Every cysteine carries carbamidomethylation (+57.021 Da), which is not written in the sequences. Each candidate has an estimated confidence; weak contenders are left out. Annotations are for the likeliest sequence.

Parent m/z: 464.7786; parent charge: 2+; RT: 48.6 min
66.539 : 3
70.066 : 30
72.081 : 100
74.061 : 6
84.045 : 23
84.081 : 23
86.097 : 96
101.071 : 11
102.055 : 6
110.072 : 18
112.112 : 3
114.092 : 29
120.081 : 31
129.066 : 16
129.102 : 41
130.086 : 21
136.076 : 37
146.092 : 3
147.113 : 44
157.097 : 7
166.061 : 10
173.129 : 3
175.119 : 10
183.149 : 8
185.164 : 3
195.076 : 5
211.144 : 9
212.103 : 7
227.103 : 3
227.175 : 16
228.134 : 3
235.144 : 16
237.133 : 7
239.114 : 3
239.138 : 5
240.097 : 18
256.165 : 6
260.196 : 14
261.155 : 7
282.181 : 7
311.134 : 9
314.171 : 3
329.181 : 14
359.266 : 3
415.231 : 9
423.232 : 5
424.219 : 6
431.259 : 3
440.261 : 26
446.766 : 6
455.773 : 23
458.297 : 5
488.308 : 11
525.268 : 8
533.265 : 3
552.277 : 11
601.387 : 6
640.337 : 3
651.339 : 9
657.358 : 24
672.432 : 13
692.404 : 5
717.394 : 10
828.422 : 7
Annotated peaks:
147.113: y1
260.196: y2
359.266: y3
488.308: y4
601.387: y5
672.432: y6
129.102: y1-18
130.086: y1-17
239.114: b2-18
240.097: b2-17
311.134: b3-17
423.232: b4-18
424.219: b4-17
552.277: b5-18
651.339: b6-18
101.071: a1
455.773: parent-18^2
314.171: int(ALE)
72.081: imm. V
84.045: imm. E-18
84.081: imm. K-17
86.097: imm. L/I
102.055: imm. E
Proposed peptides:
#1 QQALEVIK	very strong, 99%
Precursor mass error: +4.0 ppm
Matched intensity: 54%
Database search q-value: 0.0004
Protein match: Ribosome maturation protein SBDS (SBDS, Q9Y3A5)
Location: 152-159
Species: Homo sapiens
Measured neutral mass: 927.543 Da

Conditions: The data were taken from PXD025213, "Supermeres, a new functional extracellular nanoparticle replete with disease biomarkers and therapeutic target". The sample was prepared from Homo sapiens. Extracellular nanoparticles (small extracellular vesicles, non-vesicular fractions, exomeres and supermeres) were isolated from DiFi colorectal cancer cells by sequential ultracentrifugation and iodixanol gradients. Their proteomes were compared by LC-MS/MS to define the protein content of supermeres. Digest: trypsin. For these measurements the instrument was Q Exactive Plus and fragmentation was done by HCD.